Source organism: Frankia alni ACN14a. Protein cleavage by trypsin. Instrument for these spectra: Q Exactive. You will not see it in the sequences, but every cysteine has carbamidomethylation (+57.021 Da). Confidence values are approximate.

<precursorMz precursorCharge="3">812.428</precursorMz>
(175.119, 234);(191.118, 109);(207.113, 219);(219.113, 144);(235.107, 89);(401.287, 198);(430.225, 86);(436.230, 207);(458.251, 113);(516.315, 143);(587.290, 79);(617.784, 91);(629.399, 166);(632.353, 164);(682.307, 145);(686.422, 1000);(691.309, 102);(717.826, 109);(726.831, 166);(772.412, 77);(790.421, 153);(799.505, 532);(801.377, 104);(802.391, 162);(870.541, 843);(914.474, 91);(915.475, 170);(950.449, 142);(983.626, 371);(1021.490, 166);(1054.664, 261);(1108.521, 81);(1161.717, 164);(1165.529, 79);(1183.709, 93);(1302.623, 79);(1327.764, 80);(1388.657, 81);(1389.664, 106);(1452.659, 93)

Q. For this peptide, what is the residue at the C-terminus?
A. Arginine (R)

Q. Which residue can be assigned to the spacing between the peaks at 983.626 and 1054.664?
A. It works out to 71.038, which fits alanine (A) (residue mass 71.037).

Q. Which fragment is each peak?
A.
y1: 175.119
y3: 401.287
b5: 436.230
y4: 516.315
b14-H2O(2+): 617.784
y5: 629.399
b7: 632.353
b15-H2O(2+): 682.307
y6: 686.422
b15(2+): 691.309
b16-H2O(2+): 717.826
b16(2+): 726.831
b9-H2O: 772.412
b9: 790.421
y7: 799.505
y8: 870.541
b10: 950.449
y9: 983.626
b11: 1021.490
y10: 1054.664
b12: 1108.521
y11: 1183.709
y13: 1327.764
b16: 1452.659

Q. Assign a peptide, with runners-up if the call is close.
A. AGVHAPVSACASGSEAIALGLDIIR
Certainty: high

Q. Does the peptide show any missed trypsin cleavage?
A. Missed cleavages: none.

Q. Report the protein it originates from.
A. Beta-ketoacyl-ACP synthase II (fab, Q0RE11), residues 152 to 176.

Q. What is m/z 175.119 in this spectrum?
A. mz=175.119; ion=y1; description=the last residue (R), charge 1+